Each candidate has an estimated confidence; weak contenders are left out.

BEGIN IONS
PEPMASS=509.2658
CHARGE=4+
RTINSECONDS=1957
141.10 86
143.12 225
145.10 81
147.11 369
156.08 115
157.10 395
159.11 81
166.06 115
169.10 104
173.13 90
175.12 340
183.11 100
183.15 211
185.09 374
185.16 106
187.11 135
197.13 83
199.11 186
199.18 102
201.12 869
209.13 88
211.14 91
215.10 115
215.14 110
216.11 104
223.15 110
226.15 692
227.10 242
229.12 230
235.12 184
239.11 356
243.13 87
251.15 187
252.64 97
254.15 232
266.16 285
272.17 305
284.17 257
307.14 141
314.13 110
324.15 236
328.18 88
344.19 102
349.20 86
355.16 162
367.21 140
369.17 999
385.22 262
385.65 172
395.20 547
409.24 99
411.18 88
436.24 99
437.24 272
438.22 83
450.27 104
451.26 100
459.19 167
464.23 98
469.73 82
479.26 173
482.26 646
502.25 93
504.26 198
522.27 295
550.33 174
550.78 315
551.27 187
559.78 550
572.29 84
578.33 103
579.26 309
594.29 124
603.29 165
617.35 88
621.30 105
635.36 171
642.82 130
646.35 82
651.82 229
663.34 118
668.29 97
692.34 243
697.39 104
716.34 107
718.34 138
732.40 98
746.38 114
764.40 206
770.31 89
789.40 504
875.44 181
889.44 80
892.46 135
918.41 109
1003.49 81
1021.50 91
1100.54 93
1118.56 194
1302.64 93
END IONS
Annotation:
147.11 → y1
226.15 → a2
252.64 → y4-H2O++
254.15 → b2
266.16 → y2-H2O
284.17 → y2
314.13 → internal-SPE
328.18 → internal-VDL
355.16 → internal-PEQ
367.21 → y3-H2O
369.17 → b3
385.22 → y3
411.18 → internal-PSPE
438.22 → y7-NH3++
479.26 → internal-DLLH
482.26 → b4
502.25 → y8-H2O++
504.26 → y4-H2O
522.27 → y4
550.78 → y9-H2O++
551.27 → y9-NH3++
559.78 → y9++
603.29 → y10++
617.35 → y5-H2O
635.36 → y5
642.82 → y11-H2O++
651.82 → y11++
668.29 → internal-PSPEQE
732.40 → b6
764.40 → y6
892.46 → y7
1003.49 → y8-H2O
1021.50 → y8
1100.54 → y9-H2O
1118.56 → y9
1302.64 → y11
Match: [+57.0215]-PVDLLHPSPEQELHTHK (confidence 0.70); or something else (confidence 0.30)

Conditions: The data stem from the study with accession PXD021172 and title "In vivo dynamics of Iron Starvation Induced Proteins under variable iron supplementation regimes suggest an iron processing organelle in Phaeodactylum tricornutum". Sample species: Phaeodactylum tricornutum. Cleaved with trypsin. Acquisition instrument: Q Exactive Plus.